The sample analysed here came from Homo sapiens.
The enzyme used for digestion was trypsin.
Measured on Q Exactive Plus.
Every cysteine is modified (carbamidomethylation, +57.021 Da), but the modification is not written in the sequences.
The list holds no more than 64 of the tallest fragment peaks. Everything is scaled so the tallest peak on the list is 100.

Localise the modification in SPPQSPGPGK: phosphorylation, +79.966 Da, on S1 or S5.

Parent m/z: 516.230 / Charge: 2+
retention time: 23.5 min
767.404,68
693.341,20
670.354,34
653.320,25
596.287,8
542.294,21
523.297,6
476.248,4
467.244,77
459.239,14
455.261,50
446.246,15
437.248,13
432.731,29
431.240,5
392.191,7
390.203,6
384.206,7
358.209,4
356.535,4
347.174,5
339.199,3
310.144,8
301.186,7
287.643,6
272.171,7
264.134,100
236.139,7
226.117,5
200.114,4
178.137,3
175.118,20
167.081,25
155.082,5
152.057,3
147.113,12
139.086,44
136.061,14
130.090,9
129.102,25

S[Phospho]PPQSPGPGK, with S1 as the site. On the basis of y9++ at 432.731, y7+ at 670.354 and y8+ at 767.404, the site that fits is S1, not S5.

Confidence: firm, 99%
Matched peaks:
  129.102 y1-H2O+
  147.113 y1+
  155.082 PG internal
  167.081 b2-H3PO4+
  226.117 PQ internal
  264.134 b3-H3PO4+
  301.186 y3+
  358.209 y4+
  384.206 y8++
  392.191 b4-H3PO4+
  432.731 y9++
  455.261 y5+
  467.244 precursor-H3PO4++
  542.294 y6+
  653.320 y7-NH3+
  670.354 y7+
  767.404 y8+